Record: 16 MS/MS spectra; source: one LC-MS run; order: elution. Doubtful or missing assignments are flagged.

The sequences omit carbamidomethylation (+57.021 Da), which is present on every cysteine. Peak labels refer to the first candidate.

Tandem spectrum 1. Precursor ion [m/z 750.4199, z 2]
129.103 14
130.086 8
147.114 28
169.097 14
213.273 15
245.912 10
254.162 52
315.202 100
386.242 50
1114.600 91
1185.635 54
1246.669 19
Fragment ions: 147.114 (y1 +K), 315.202 (y3 +PA), 386.242 (y4 +A), 1246.669 (y14), 254.162 (b2 +PR), 1114.600 (b12), 1185.635 (b13 +A), 129.103 (y1-H2O), 130.086 (y1-NH3), 169.097 (internal PA)
Proposed peptides:
1. PRPAAPAAPVADAPAK (confidence 90%)

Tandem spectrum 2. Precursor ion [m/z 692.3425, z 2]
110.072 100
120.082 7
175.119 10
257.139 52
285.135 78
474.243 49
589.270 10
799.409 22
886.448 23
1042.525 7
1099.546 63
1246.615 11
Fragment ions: 175.119 (y1 +R), 474.243 (y4 +GQN), 589.270 (y5 +N(+0.98)), 799.409 (y7 +PI), 886.448 (y8 +S), 1042.525 (y10 +GV), 1099.546 (y11 +G), 1246.615 (y12 +F), 285.135 (b2 +HF), 257.139 (a2), 110.072 (immonium H), 120.082 (immonium F)
Proposed peptides:
1. HFGGVSPIN(+0.98)GQNR (confidence 98%)

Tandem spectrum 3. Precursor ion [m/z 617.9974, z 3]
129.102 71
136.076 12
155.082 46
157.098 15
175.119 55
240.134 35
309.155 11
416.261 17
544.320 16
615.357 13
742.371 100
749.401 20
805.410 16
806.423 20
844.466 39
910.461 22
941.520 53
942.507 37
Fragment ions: 175.119 (y1 +R), 416.261 (y4 +GIA), 544.320 (y5 +Q), 615.357 (y6 +A), 844.466 (y9 +GAT), 941.520 (y10 +P), 742.371 (b6), 910.461 (b8 +PA), 155.082 (internal PG)
Proposed peptides:
1. ERDLIDPAPGATAQGIAR isolated at M+1 (confidence 90%)

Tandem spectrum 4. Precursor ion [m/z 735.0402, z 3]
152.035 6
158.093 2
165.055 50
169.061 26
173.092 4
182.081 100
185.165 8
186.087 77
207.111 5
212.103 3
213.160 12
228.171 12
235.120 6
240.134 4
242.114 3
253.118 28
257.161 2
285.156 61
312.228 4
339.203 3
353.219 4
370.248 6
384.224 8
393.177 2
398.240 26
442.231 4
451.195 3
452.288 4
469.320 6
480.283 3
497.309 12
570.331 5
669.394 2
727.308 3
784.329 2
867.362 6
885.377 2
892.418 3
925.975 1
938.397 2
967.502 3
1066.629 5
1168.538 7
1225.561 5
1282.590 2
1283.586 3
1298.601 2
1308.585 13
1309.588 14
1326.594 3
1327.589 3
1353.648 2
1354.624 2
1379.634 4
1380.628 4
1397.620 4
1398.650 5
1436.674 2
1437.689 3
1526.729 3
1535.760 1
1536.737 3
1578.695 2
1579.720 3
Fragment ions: 182.081 (y1 +Y), 253.118 (y2 +A), 186.087 (b2 +GQ), 285.156 (b3 +V), 398.240 (b4 +I), 497.309 (b5 +V), 1066.629 (b11), 393.177 (y4-H2O), 169.061 (b2-NH3), 480.283 (b5-NH3), 353.219 (b7-NH3 2+), 158.093 (a2), 257.161 (a3), 370.248 (a4), 173.092 (internal TA), 185.165 (internal VI-CO), 213.160 (internal VI), 228.171 (internal VK), 235.120 (internal PH), 242.114 (internal PGS), 312.228 (internal VIV), 442.231 (internal PGSVT), 451.195 (internal PHTD), 727.308 (internal PHTDFE)
Proposed peptides:
1. GQVIVKPGSVTPHTDFEGTAY (confidence 90%)

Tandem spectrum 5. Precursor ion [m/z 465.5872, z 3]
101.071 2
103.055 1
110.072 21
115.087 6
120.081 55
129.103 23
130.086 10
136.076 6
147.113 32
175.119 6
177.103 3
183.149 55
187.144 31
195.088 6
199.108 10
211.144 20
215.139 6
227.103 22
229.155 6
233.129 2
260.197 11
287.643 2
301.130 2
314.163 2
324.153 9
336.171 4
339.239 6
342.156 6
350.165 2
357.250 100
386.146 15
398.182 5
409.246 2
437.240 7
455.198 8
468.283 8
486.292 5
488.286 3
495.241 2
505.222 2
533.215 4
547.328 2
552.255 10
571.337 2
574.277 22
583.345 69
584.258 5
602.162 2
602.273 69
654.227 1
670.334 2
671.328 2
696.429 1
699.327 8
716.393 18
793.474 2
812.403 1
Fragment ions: 147.113 (y1 +K), 260.197 (y2 +L), 357.250 (y3 +P), 486.292 (y4 +E), 583.345 (y5 +P), 696.429 (y6 +I), 793.474 (y7 +P), 398.182 (b3 +PYH), 455.198 (b4 +G), 602.273 (b5 +F), 699.327 (b6 +P), 350.165 (b6 2+), 812.403 (b7 +I), 129.103 (y1-H2O), 130.086 (y1-NH3), 339.239 (y3-H2O), 468.283 (y4-H2O), 584.258 (b5-H2O), 233.129 (a2), 574.277 (a5), 671.328 (a6), 183.149 (internal PI-CO), 195.088 (internal HG), 199.108 (internal PE-CO), 211.144 (internal PI), 227.103 (internal PE), 301.130 (internal YH), 324.153 (internal PEP), 342.156 (internal HGF), 437.240 (internal PIPE), 505.222 (internal YHGF), 110.072 (immonium H), 120.081 (immonium F), 136.076 (immonium Y)
Proposed peptides:
1. PYHGFPIPEPLK (confidence 99%)

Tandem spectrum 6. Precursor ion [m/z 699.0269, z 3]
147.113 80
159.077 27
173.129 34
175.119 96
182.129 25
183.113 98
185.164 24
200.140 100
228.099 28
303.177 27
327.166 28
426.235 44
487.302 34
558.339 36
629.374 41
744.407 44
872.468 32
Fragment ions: 175.119 (y1 +R), 303.177 (y3 +GA), 487.302 (y5 +AL), 558.339 (y6 +A), 629.374 (y7 +A), 744.407 (y8 +D), 872.468 (y10 +GA), 159.077 (b2 +TG), 228.099 (b3-H2O), 327.166 (b4-H2O), 426.235 (b5-H2O)
Proposed peptides:
1. TGSVVVGYTATDAGADAAALGAR isolated at M+1 (confidence 90%)

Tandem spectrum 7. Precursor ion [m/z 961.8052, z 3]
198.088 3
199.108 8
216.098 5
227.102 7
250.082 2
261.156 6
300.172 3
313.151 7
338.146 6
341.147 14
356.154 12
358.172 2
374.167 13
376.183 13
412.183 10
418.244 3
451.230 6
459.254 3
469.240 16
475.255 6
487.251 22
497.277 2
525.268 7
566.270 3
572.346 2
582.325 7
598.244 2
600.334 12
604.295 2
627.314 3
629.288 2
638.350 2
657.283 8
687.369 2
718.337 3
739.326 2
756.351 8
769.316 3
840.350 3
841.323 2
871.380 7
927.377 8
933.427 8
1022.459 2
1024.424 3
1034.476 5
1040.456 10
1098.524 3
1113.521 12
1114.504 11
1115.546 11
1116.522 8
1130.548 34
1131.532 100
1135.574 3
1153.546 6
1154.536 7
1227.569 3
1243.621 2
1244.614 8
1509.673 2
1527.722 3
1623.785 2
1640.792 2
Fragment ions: 261.156 (y3 +GGK), 376.183 (y4 +N(+0.98)), 475.255 (y5 +V), 604.295 (y6 +E), 718.337 (y7 +N), 933.427 (y9 +NT), 1034.476 (y10 +T), 1131.532 (y11 +P), 566.270 (y11 2+), 1244.614 (y12 +I), 216.098 (b3 +GSA), 374.167 (b5 +SA), 487.251 (b6 +I), 600.334 (b7 +I), 687.369 (b8 +S), 358.172 (y4-H2O), 1113.521 (y11-H2O), 1114.504 (y11-NH3), 198.088 (b3-H2O), 356.154 (b5-H2O), 469.240 (b6-H2O), 582.325 (b7-H2O), 1509.673 (b17-NH3), 459.254 (a6), 199.108 (internal PT), 227.102 (internal EP), 313.151 (internal PTN), 341.147 (internal PEN), 412.183 (internal PENA), 525.268 (internal PENAL), 638.350 (internal PENALI), 657.283 (internal PTNTNE)
Proposed peptides:
1. GSASAIISANGGEPENALIPTNTNEVN(+0.98)GGK (confidence 99%)

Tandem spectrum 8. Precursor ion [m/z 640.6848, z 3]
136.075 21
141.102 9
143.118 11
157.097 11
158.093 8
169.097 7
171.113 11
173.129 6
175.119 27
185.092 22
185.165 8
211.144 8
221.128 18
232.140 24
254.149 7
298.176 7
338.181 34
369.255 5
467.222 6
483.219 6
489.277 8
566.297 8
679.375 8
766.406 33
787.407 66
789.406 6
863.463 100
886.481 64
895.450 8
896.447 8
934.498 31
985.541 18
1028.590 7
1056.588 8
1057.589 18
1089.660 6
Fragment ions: 175.119 (y1 +R), 338.181 (y2 +Y), 467.222 (y3 +E), 566.297 (y4 +V), 679.375 (y5 +L), 766.406 (y6 +S), 863.463 (y7 +P), 934.498 (y8 +A), 787.407 (b7), 886.481 (b8 +V), 985.541 (b9 +V), 1056.588 (b10 +A), 158.093 (y1-NH3), 1028.590 (a10), 141.102 (internal AP-CO), 143.118 (internal VA-CO), 157.097 (internal PS-CO), 169.097 (internal AP), 171.113 (internal VA), 185.092 (internal PS), 211.144 (internal PI), 298.176 (internal PSL), 136.075 (immonium Y), 1057.589 (b10 isotope)
Proposed peptides:
1. GFRPITDVVAPSLVEYR isolated at M+1 (confidence 99%)

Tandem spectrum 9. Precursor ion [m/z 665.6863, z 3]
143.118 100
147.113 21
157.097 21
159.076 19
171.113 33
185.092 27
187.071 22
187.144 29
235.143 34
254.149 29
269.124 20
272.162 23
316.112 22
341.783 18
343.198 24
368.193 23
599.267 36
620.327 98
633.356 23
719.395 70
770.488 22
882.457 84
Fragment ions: 147.113 (y1 +K), 620.327 (y6), 719.395 (y7 +V), 882.457 (y8 +Y), 171.113 (b2 +GL), 272.162 (b3 +T), 254.149 (b3-H2O), 368.193 (b4-H2O), 143.118 (a2), 157.097 (internal VG), 159.076 (internal GE-CO), 187.071 (internal GE), 343.198 (internal QTL)
Proposed peptides:
1. GLTNAEIAQTLYVGESTVK isolated at M+1 (confidence 85%)

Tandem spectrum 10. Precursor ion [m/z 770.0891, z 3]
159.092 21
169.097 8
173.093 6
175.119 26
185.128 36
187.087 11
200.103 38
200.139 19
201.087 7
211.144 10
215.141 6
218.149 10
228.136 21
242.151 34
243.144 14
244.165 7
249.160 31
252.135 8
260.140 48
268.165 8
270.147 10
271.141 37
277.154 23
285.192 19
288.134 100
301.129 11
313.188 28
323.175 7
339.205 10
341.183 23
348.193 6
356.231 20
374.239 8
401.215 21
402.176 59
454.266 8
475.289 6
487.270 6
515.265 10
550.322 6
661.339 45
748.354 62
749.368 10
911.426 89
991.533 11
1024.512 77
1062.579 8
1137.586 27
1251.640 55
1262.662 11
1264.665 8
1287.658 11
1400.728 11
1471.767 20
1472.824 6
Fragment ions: 218.149 (y2 +AK), 374.239 (y4 +GV), 475.289 (y5 +T), 1287.658 (y11), 1400.728 (y12 +I), 1471.767 (y13 +A), 1062.579 (y21 2+), 185.128 (b2 +LA), 242.151 (b3 +G), 313.188 (b4 +A), 200.139 (y2-H2O), 356.231 (y4-H2O), 1264.665 (b14-H2O), 285.192 (a4), 159.092 (immonium W)
Proposed peptides:
1. LAGAAPATALAINM(+15.99)HLVW(+15.99)TGVAK (confidence 35%)
2. LAGAAPATALAINM(+15.99)H(+15.99)LVWTGVAK (confidence 5%)
These differ only in where the modification sits.

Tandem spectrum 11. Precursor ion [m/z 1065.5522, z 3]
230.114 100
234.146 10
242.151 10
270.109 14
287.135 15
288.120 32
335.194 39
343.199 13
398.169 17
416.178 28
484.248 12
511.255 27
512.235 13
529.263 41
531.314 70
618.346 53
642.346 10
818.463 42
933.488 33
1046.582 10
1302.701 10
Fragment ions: 234.146 (y2 +SK), 335.194 (y3 +T), 288.120 (b3 +GET), 416.178 (b4 +Q), 529.263 (b5 +I), 642.346 (b6 +L), 270.109 (b3-H2O), 398.169 (b4-H2O), 511.255 (b5-H2O), 512.235 (b5-NH3), 343.199 (internal TQI)
Proposed peptides:
1. GETQILGVTTLN(+0.98)M(+15.99)LKMEQQIDSLSPITSK isolated at M+2 (confidence 30%)
2. GETQILGVTTLNM(+15.99)LKMEQ(+0.98)QIDSLSPITSK isolated at M+2 (confidence 10%)
3. GETQILGVTTLNM(+15.99)LKMEQQ(+0.98)IDSLSPITSK isolated at M+2 (confidence 10%)
4. GETQILGVTTLNMLKM(+15.99)EQQIDSLSPITSK isolated at M+3 (confidence 5%)

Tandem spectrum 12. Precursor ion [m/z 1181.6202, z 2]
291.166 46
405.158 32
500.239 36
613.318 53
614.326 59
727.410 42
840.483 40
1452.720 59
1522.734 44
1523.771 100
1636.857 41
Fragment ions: 291.166 (y3 +GSK), 1452.720 (y14), 1523.771 (y15 +A), 1636.857 (y16 +L), 613.318 (b6)
Proposed peptides:
1. IIAEDAILATN(+0.98)TSSLSVEEIGSK (confidence 50%)

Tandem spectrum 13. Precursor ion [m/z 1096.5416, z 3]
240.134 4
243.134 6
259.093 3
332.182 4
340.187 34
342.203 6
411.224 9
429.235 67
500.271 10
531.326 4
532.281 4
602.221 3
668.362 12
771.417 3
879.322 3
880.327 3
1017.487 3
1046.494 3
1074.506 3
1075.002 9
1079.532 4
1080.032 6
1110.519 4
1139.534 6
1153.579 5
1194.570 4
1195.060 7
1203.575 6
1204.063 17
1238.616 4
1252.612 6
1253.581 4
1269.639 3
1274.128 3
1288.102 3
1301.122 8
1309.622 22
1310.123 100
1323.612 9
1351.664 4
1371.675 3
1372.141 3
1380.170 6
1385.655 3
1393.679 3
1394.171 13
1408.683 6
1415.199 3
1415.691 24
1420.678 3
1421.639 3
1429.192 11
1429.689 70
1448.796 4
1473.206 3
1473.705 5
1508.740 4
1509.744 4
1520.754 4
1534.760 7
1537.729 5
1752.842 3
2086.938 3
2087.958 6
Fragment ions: 332.182 (y3 +IEA), 429.235 (y4 +P), 500.271 (y5 +A), 668.362 (y7 +PA), 1534.760 (y14), 1238.616 (y22 2+), 1351.664 (y24 2+ +PE), 1380.170 (y25 2+ +G), 1408.683 (y26 2+ +G), 1473.206 (y27 2+ +E), 1537.729 (y28 2+ +E), 342.203 (b3 +IVE), 1752.842 (b16), 2087.958 (b19 +GYD), 1252.612 (b22 2+ +RFL), 1310.123 (b23 2+ +D), 1394.171 (b25 2+ +PA), 1429.689 (b26 2+ +A), 411.224 (y4-H2O), 1080.032 (y19-H2O 2+), 1371.675 (y25-NH3 2+), 1301.122 (b23-H2O 2+), 1385.655 (b25-NH3 2+), 1420.678 (b26-H2O 2+), 240.134 (internal PAA), 243.134 (internal EL), 259.093 (internal EE), 340.187 (internal PEL), 1473.705 (y27 2+ isotope)
Proposed peptides:
1. IVEEGGPELADRLEDEGYDRFLDPAAPIEA isolated at M+1 (confidence 90%)

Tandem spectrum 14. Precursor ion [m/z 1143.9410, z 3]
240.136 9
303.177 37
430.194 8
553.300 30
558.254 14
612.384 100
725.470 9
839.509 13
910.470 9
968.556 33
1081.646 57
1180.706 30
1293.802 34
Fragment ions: 303.177 (y3 +GAR), 612.384 (y6 +PLV), 725.470 (y7 +I), 839.509 (y8 +N), 968.556 (y9 +E), 1081.646 (y10 +L), 1180.706 (y11 +V), 1293.802 (y12 +L), 558.254 (b6), 910.470 (b10), 240.136 (internal AAP), 553.300 (internal PAALAE)
Proposed peptides:
1. AEQSAAPAALAEPAPSSGSTQNVLVLENIPLVGAR isolated at M+1 (confidence 85%)

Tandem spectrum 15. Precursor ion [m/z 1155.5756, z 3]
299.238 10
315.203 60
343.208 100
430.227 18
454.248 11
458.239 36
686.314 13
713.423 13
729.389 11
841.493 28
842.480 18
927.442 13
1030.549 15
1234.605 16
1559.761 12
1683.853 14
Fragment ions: 343.208 (y3 +PAR), 458.239 (y4 +D), 729.389 (y7 +TAV), 842.480 (y8 +L), 1030.549 (y10 +ST)
Proposed peptides:
1. TTGENYDILQDTNNILVVDENASTLTAVDPAR isolated at M+2 (confidence 40%)
2. TTGENYDILQDTNNILVVDEN(+0.98)ASTLTAVDPAR isolated at M+1 (confidence 10%)
The 1 Da shift has two readings: isotope or deamidation.

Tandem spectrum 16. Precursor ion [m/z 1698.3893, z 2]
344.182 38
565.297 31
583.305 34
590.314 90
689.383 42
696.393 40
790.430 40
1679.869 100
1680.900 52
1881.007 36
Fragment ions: 590.314 (y6), 689.383 (y7 +V), 790.430 (y8 +T), 344.182 (b3 +TEL), 583.305 (b6-H2O), 696.393 (b7-H2O)
Proposed peptides:
1. TELVASIASATGQSQATVSGVLDSLFATVSDAVAK isolated at M+1 (confidence 60%)

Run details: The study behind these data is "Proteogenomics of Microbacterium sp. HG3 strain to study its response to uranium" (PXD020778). The sample is from Microbacterium sp. The sample: strain: HG3. Proteins were subjected to digestion with trypsin. MS/MS acquired on Q Exactive HF.